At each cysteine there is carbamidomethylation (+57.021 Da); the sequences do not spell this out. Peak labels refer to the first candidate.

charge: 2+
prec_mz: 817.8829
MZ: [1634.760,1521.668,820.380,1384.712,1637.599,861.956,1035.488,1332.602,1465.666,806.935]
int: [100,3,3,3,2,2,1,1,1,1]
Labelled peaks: 1035.488 -> y8 | 1521.668 -> y12 | 1332.602 -> y10-NH3 | 1634.760 -> parent
Sequence: IGDQWDK[+86.0368]QHDLGH - 40%
Precursor neutral mass: 1633.751 Da

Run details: This one is from Mus musculus. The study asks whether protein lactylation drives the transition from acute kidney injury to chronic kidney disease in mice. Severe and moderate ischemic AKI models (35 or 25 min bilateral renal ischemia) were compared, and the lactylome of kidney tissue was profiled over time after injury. Sample conditions: material: kidney. Cleavage enzyme: trypsin. Acquired on timsTOF Pro. Fragments with a clear isotope pattern were recalculated as singly charged ions.